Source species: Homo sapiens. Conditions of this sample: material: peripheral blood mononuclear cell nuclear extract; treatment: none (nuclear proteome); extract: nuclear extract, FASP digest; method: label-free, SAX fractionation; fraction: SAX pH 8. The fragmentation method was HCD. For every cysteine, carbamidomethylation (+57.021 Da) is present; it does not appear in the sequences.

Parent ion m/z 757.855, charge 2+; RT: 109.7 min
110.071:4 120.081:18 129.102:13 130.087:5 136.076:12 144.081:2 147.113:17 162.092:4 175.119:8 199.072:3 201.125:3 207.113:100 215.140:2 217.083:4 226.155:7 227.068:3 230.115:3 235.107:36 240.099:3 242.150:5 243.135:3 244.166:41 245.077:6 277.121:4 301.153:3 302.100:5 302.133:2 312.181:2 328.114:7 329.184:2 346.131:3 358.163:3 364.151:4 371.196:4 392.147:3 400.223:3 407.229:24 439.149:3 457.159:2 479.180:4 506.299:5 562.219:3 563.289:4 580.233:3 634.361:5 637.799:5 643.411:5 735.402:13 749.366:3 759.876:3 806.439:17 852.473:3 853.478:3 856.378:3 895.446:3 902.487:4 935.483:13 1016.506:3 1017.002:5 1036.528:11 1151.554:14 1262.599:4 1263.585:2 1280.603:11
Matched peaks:
m/z 207.113: a2
m/z 244.166: y2
m/z 235.107: b2
m/z 407.229: y3
m/z 120.081: immonium F
m/z 806.439: y7
m/z 147.113: y1
m/z 1151.554: y10
m/z 129.102: y1-H2O
m/z 935.483: y8
m/z 735.402: y6
m/z 136.076: immonium Y
m/z 1036.528: y9
m/z 1280.603: y11
m/z 226.155: y2-H2O
m/z 245.077: internal-ED
m/z 506.299: y4
m/z 634.361: y5
m/z 130.087: y1-NH3
m/z 364.151: b3
m/z 1262.599: y11-H2O
m/z 277.121: internal-FE
m/z 217.083: internal-DT
m/z 479.180: b4
m/z 230.115: internal-TQ
m/z 392.147: internal-FED
m/z 199.072: internal-DT-H2O
m/z 301.153: internal-ATQ
m/z 562.219: b5-H2O
m/z 227.068: internal-ED-H2O
m/z 329.184: internal-TQV
m/z 302.133: internal-TEA
m/z 1263.585: y11-NH3
Assignment: SFEDTEATQVYPK (confident)
Mods: none | Formula: C67H99N15O25 | Matched intensity: 79% | Protein match: BRISC and BRCA1-A complex member 2 (BABAM2, Q9NXR7) | Precursor neutral mass: 1513.695 Da